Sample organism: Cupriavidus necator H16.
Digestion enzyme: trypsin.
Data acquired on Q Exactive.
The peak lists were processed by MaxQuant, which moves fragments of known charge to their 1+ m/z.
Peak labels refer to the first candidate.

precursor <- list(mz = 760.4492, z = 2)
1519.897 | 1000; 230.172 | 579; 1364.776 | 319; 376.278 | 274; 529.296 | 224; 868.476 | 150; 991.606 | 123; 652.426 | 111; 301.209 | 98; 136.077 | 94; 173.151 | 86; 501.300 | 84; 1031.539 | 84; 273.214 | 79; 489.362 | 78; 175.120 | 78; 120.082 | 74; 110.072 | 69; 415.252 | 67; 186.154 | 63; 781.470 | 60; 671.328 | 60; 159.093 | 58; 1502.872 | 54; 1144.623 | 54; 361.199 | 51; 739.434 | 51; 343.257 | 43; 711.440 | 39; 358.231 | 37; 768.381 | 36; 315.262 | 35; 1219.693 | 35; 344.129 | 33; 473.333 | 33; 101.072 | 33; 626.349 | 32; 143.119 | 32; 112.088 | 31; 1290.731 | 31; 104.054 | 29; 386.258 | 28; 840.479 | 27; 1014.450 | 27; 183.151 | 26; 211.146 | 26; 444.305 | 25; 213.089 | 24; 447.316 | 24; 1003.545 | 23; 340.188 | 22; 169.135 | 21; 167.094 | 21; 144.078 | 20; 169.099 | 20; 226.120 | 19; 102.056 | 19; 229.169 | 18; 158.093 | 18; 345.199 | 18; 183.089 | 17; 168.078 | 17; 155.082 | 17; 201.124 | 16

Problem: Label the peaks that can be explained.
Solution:
m/z 102.056: immonium E
m/z 136.077: immonium Y
m/z 230.172: intact tag
m/z 273.214: a1
m/z 301.209: b1
m/z 340.188: internal PLE
m/z 358.231: b2
m/z 376.278: y1
m/z 415.252: b3
m/z 489.362: y2
m/z 501.300: a4
m/z 529.296: b4
m/z 626.349: b5
m/z 652.426: y3
m/z 711.440: a6
m/z 739.434: b6
m/z 781.470: y4
m/z 840.479: a7
m/z 868.476: b7
m/z 991.606: y6
m/z 1003.545: a8
m/z 1031.539: b8
m/z 1144.623: b9
m/z 1219.693: y9
m/z 1519.897: prec

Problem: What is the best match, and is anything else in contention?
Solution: (tmt)-AGGNPLEYLK(tmt), probability 99%